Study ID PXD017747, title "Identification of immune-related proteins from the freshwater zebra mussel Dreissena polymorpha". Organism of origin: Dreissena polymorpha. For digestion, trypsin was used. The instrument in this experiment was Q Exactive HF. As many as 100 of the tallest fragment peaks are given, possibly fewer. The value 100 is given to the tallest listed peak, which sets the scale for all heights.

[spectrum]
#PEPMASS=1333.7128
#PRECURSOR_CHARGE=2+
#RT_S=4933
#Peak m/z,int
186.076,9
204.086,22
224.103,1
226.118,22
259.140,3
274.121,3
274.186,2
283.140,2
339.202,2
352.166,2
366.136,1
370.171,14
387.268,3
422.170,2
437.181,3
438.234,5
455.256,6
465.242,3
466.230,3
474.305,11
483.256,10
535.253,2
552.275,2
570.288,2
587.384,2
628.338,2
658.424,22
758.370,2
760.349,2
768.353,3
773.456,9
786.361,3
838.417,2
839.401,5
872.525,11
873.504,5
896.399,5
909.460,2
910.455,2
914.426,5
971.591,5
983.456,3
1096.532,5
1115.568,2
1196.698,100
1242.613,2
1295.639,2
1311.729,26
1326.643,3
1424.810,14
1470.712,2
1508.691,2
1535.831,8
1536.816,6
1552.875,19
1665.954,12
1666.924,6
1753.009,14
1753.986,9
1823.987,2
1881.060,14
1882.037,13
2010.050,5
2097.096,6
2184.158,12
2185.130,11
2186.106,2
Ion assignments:
224.10 → b(3)-18
226.12 → int. PQ
274.19 → y(2)
283.14 → int. GPQ
339.20 → int. PQI
352.17 → b(4)-18
370.17 → b(4)
387.27 → y(3)
465.24 → b(5)-18
466.23 → b(5)-17
474.31 → y(4)
483.26 → b(5)
552.28 → b(6)-18
570.29 → b(6)
587.38 → y(5)
658.42 → y(6)
758.37 → a(8)
768.35 → b(8)-18
773.46 → y(7)
786.36 → b(8)
872.53 → y(8)
896.40 → b(10)-18
914.43 → b(10)
971.59 → y(9)
983.46 → b(11)-18
1096.53 → b(12)-18
1196.70 → y(11)
1242.61 → b(13)
1311.73 → y(12)
1424.81 → y(13)
1470.71 → b(15)
1535.83 → y(14)-17
1552.88 → y(14)
1665.95 → y(15)
1753.01 → y(16)
1823.99 → y(17)
1881.06 → y(18)
2010.05 → y(19)
2097.10 → y(20)
2184.16 → y(21)
Peptide candidates:
* SGPQISSEGASIQIDPQVVDAISLVR (probable, 90%)
Formula: C114H192N32O41; Error: +7.0 ppm; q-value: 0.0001; Protein match: Coactosin-like protein (DPMN_149713, A0A9D4J1C8); Protein positions: 171-196; Stretches of unproven order: S1-Q4, P16-Q17, V25-R26